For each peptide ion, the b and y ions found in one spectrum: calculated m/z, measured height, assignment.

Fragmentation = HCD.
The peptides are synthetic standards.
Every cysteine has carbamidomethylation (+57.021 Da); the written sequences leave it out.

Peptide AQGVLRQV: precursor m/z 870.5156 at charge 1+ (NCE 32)
200.103	31	b2
246.145	22	y2
257.124	57	b3
356.193	92	b4
402.246	17	y3
469.277	24	b5
515.330	14	y4
625.378	100	b6
753.437	30	b7

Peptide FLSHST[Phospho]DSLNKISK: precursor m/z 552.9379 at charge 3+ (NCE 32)
147.113	52	y1
234.145	72	y2
261.160	68	b2
295.187	11	y5(2+)
347.229	40	y3
395.245	62	y7(2+)
452.759	14	y8(2+)
475.324	29	y4
485.251	30	b4
589.367	100	y5
655.311	23	y11(2+)
698.827	87	y12(2+)
702.451	24	y6
789.483	29	y7
904.510	18	y8
1172.556	17	y10

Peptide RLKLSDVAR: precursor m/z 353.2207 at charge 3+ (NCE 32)
173.116	1	y3(2+)
175.119	40	y1
246.156	46	y2
256.189	27	b4(2+)
270.192	30	b2
274.145	1	y5(2+)
299.705	6	b5(2+)
345.224	99	y3
357.219	8	b6(2+)
398.287	99	b3
460.251	59	y4
511.371	6	b4
547.283	100	y5
598.404	4	b5
660.367	12	y6
713.430	5	b6
788.462	1	y7

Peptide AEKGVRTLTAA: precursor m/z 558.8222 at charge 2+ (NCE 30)
161.092	28	y2
201.087	28	b2
262.140	12	y3
321.190	2	b6(2+)
329.182	3	b3
386.203	5	b4
428.256	11	b8(2+)
458.782	100	y9(2+)
478.780	39	b9(2+)
485.272	6	b5
514.298	50	b10(2+)
523.304	22	y10(2+)
632.373	14	y6
641.373	8	b6
731.441	8	y7
788.462	97	y8
855.505	19	b8
916.557	35	y9
956.552	13	b9
1027.589	3	b10

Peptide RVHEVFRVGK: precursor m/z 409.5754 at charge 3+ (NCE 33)
147.113	6	y1
197.121	44	b3(2+)
204.134	8	y2
256.177	28	b2
261.643	48	b4(2+)
303.203	7	y3
303.690	3	y5(2+)
311.177	8	b5(2+)
353.224	6	y6(2+)
393.236	100	b3
417.745	2	y7(2+)
459.304	11	y4
462.762	16	b7(2+)
486.275	5	y8(2+)
512.296	2	b8(2+)
522.278	43	b4
535.809	1	y9(2+)
540.807	10	b9(2+)
606.372	79	y5
621.347	5	b5
705.441	42	y6
768.415	2	b6
834.483	22	y7

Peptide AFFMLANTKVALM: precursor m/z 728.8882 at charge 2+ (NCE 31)
150.058	38	y1
219.113	62	b2
263.142	39	y2
366.181	100	b3
433.248	2	y4
497.222	19	b4
512.768	3	b9(2+)
561.343	10	y5
562.302	2	b10(2+)
610.306	14	b5
662.391	10	y6
681.343	10	b6
776.433	19	y7
795.386	4	b7
847.471	41	y8
896.433	9	b8
960.555	26	y9
1024.528	6	b9
1091.595	14	y10
1123.597	17	b10
1194.634	33	b11
1238.664	6	y11
1307.718	3	b12

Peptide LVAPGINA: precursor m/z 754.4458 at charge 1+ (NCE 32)
204.098	9	y2
213.160	8	b2
284.197	4	b3
317.182	6	y3
374.203	2	y4
381.250	4	b4
438.271	5	b5
471.256	100	y5
542.293	24	y6
551.355	3	b6

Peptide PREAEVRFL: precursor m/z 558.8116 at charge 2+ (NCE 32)
132.102	15	y1
254.161	23	b2
279.170	30	y2
383.204	22	b3
419.730	71	b7(2+)
454.241	8	b4
493.264	23	b8(2+)
534.340	91	y4
583.283	100	b5
663.382	6	y5
682.352	26	b6
734.420	38	y6
863.462	26	y7

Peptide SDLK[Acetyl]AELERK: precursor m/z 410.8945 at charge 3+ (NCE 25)
147.113	1	y1
152.111	2	y2(2+)
203.066	19	b2
273.174	6	y4(2+)
303.214	4	y2
316.150	2	b3
337.695	2	y5(2+)
373.214	17	y6(2+)
432.257	6	y3
458.267	56	y7(2+)
486.256	3	b4
514.809	100	y8(2+)
545.341	10	y4
557.293	1	b5
572.322	41	y9(2+)
674.383	9	y5
686.336	1	b6
745.420	23	y6
915.526	2	y7

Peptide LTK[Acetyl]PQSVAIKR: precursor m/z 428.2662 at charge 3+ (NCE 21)
175.119	2	y1
215.139	14	b2
244.171	6	y4(2+)
293.705	3	y5(2+)
303.214	3	y2
305.682	3	b5(2+)
337.221	3	y6(2+)
349.198	4	b6(2+)
385.245	7	b3
398.732	1	b7(2+)
401.251	2	y7(2+)
416.298	6	y3
434.250	1	b8(2+)
449.777	100	y8(2+)
487.335	26	y4
534.830	78	y9(2+)
585.354	47	y10(2+)
586.404	4	y5
610.356	3	b5
673.436	9	y6
697.388	7	b6
801.494	1	y7
898.547	10	y8

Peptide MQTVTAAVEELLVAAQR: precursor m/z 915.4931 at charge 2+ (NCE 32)
175.119	69	y1
260.106	67	b2
303.178	10	y2
361.154	47	b3
374.215	19	y3
445.252	45	y4
544.320	25	y5
657.404	24	y6
770.488	22	y7
802.413	72	b8
899.531	30	y8
1028.573	81	y9
1127.642	70	y10
1198.679	80	y11
1269.716	55	y12
1370.764	100	y13
1469.832	25	y14
1570.880	36	y15

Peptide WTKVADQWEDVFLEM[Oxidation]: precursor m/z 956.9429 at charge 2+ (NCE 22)
166.053	68	y1
288.134	9	b2
295.096	100	y2
408.180	91	y3
515.298	14	b4
555.248	95	y4
586.335	14	b5
654.317	14	y5
679.822	14	b11(2+)
701.362	23	b6
753.357	23	b12(2+)
769.344	18	y6
809.899	18	b13(2+)
829.420	23	b7
874.420	64	b14(2+)
898.386	14	y7
1015.500	18	b8
1084.466	18	y8
1144.542	23	b9
1259.569	18	b10
1358.638	73	b11
1505.706	45	b12
1618.790	45	b13

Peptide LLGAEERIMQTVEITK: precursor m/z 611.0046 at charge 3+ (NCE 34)
147.113	24	y1
227.175	17	b2
248.160	33	y2
284.197	5	b3
361.245	11	y3
490.287	9	y4
531.797	4	y9(2+)
589.356	2	y5
609.847	3	y10(2+)
674.369	10	y11(2+)
738.890	7	y12(2+)
769.420	2	b7
774.409	10	y13(2+)
802.919	100	y14(2+)
818.462	3	y7
859.461	24	y15(2+)
1062.586	2	y9
1476.773	2	y12

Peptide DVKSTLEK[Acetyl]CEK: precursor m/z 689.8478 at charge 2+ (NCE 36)
147.113	10	y1
215.103	5	b2
276.155	5	y2
343.198	6	b3
430.230	6	b4
436.186	50	y3
582.800	30	y9(2+)
606.292	47	y4
632.334	2	y10(2+)
735.334	33	y5
848.418	29	y6
949.466	42	y7
1036.498	100	y8
1164.593	19	y9